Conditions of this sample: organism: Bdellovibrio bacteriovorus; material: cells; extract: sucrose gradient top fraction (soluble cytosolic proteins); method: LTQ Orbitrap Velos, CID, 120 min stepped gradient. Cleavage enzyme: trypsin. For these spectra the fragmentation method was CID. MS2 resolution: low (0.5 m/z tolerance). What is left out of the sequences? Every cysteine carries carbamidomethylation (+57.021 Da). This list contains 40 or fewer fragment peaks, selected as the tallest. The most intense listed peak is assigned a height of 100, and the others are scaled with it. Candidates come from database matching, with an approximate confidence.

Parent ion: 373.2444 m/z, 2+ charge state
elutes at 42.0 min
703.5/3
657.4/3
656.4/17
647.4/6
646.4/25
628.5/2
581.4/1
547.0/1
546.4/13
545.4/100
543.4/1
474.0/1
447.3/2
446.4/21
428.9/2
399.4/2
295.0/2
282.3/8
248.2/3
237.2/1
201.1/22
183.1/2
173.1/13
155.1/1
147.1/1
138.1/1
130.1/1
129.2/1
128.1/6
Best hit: VTVVVTK, probability 99%
Molecular formula: C34H64N8O10; Calculated mass: 744.4745 Da; Mass error: -0.4 ppm; Share of listed intensity explained: 81%; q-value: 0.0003; Protein: Large ribosomal subunit protein bL21 (rplU, Q6MGS3); Residues: 58-64; Protein's organism: Bdellovibrio bacteriovorus; Precursor neutral mass: 744.474 Da; Order not fixed by the main ion series: T6-K7
Peak identities:
173.1	a2
201.1	b2
248.2	y2
282.3	b3-H2O
446.4	y4
447.3	y4 13C
545.4	y5
546.4	y5 13C
646.4	y6
647.4	y6 13C